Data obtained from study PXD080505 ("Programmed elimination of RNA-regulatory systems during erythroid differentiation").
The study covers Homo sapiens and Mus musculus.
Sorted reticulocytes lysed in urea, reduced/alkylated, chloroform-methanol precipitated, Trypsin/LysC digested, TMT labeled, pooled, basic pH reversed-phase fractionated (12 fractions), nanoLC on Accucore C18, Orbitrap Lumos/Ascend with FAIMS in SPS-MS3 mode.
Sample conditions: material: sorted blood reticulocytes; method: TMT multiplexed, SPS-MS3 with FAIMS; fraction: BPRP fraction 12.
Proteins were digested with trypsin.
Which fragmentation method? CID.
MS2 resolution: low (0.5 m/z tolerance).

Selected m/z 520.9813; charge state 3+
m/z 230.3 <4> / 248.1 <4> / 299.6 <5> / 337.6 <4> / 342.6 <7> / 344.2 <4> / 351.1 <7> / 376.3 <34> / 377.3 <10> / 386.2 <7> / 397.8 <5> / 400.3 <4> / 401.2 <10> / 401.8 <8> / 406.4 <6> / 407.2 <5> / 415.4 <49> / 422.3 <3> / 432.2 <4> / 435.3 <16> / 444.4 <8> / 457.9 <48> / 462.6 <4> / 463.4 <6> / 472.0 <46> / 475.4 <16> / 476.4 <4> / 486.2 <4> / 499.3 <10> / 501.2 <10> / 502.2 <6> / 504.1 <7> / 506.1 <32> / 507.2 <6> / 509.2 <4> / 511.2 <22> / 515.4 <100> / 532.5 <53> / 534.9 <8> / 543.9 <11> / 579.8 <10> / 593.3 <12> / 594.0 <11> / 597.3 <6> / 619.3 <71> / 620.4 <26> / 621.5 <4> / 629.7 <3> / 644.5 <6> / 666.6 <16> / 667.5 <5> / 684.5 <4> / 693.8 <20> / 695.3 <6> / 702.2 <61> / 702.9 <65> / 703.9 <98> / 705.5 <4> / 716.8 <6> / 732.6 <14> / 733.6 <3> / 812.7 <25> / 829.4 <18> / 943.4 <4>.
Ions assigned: [(376.3, "y1"), (377.3, "y1 isotope"), (386.2, "b1"), (415.4, "b5²⁺"), (472.0, "b6²⁺"), (475.4, "y2"), (476.4, "y2 isotope"), (532.5, "y3"), (534.9, "b8-H2O²⁺"), (543.9, "b8²⁺"), (593.3, "b9²⁺"), (597.3, "b3-NH3"), (619.3, "y4"), (620.4, "y4 isotope"), (684.5, "b4-NH3"), (732.6, "y5"), (733.6, "y5 isotope"), (829.4, "b5")]
Putative IDs: {"[+229.1629]-RPMSQISGVK[+229.1629]": 0.99}
Modified residues: a TMT 6/10/11-plex tag on the N-terminus and a TMT 6/10/11-plex tag on K10; Chemical formula: C62[13C]8H123N17[15N]2O18S; Precursor mass error: -0.2 ppm; Explained intensity: 36%; Cleavages seen: 6 of 9